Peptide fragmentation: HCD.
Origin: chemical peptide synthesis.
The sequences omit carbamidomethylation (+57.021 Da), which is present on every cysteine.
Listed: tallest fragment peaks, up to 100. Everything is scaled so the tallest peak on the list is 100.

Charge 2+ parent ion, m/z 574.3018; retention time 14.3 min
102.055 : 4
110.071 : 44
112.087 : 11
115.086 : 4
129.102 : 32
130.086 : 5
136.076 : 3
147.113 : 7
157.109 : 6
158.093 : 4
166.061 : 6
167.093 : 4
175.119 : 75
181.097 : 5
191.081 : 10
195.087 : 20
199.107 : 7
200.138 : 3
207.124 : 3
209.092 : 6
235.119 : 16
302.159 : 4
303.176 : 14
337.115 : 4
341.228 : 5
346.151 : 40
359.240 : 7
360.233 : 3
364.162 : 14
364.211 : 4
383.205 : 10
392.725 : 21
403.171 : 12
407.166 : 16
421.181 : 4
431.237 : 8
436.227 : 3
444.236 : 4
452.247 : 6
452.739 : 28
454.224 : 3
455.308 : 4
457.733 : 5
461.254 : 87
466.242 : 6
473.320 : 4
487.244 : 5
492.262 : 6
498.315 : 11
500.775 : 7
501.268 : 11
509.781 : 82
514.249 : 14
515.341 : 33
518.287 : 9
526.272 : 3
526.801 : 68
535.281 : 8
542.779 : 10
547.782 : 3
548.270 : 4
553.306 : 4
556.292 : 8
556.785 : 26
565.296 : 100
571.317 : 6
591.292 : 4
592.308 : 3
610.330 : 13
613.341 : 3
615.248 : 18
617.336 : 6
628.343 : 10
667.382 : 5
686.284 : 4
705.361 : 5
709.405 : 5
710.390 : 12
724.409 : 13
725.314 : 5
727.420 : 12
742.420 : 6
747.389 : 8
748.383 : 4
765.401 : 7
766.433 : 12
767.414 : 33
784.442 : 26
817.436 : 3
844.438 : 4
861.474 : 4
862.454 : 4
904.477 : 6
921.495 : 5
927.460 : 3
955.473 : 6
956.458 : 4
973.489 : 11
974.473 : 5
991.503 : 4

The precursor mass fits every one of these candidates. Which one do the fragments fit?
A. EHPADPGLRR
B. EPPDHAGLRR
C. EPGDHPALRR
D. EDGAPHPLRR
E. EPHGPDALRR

E; EPHGPDALRR. b and y ions matched to peaks: 7 for A, 6 for B, 7 for C, 4 for D and 13 for E.

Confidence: 0.99
Matched peaks:
- 102.055: a1
- 110.071: Imm-H
- 112.087: Imm-R-NH3
- 157.109: y1-H2O
- 158.093: y1-NH3
- 167.093: int HG-CO
- 175.119: y1
- 195.087: int HG
- 199.107: a2
- 207.124: int PH-CO
- 209.092: b2-H2O
- 235.119: int PH
- 341.228: int ALR
- 346.151: b3-H2O
- 364.162: b3
- 364.211: y6²⁺
- 392.725: y7²⁺
- 403.171: b4-H2O
- 407.166: int HGPD
- 421.181: b4
- 452.247: y8-H2O²⁺
- 452.739: y8-NH3²⁺
- 461.254: y8²⁺
- 487.244: b9²⁺
- 498.315: y4-NH3
- 500.775: y9-H2O²⁺
- 501.268: y9-NH3²⁺
- 509.781: y9²⁺
- 515.341: y4
- 553.306: int PDALR
- 565.296: prec-H2O²⁺
- 613.341: y5-NH3
- 615.248: b6-H2O
- 686.284: b7-H2O
- 709.405: y6-H2O
- 710.390: y6-NH3
- 727.420: y6
- 766.433: y7-H2O
- 767.414: y7-NH3
- 784.442: y7
- 904.477: y8-NH3
- 921.495: y8
- 955.473: b9-H2O
- 956.458: b9-NH3
- 973.489: b9